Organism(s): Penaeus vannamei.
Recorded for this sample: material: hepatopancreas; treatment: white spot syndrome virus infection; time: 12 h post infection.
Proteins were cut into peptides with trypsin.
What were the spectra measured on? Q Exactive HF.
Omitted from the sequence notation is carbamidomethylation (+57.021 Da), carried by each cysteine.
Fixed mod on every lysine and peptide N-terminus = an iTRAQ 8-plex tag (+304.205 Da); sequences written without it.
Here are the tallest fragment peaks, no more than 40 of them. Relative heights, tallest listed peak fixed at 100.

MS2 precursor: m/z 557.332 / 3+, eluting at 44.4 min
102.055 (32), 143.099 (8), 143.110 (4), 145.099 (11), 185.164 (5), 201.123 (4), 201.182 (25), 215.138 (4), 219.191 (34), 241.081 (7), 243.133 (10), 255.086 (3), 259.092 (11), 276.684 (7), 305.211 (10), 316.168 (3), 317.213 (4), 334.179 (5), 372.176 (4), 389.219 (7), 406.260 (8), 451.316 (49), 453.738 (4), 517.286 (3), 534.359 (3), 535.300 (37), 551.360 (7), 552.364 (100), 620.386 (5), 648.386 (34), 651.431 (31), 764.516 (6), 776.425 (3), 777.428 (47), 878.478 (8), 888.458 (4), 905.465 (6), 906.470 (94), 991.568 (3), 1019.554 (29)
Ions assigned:
y1: 451.32
y2: 552.36
y2++: 276.68
y3: 651.43
y4: 764.52
b1: 406.26
b2: 535.30
b3: 648.39
b4: 777.43
b5: 906.47
b6: 1019.55
y2-H2O: 534.36
y3-H2O++: 317.21
b2-H2O: 517.29
b5-H2O: 888.46
a3: 620.39
a5: 878.48
internal-VT: 201.12
internal-EL-CO: 215.14
internal-EE-H2O: 241.08
internal-EL: 243.13
internal-EE: 259.09
internal-ELE: 372.18
immonium E: 102.06
cleaved tag: 305.21
Sequence: TELEELVTK (99%)
Elemental formula: C60[13C]14H128N16[15N]2O24
Calculated mass: 1668.9759 Da
Share of listed intensity explained: 81%
Measured neutral mass: 1668.974 Da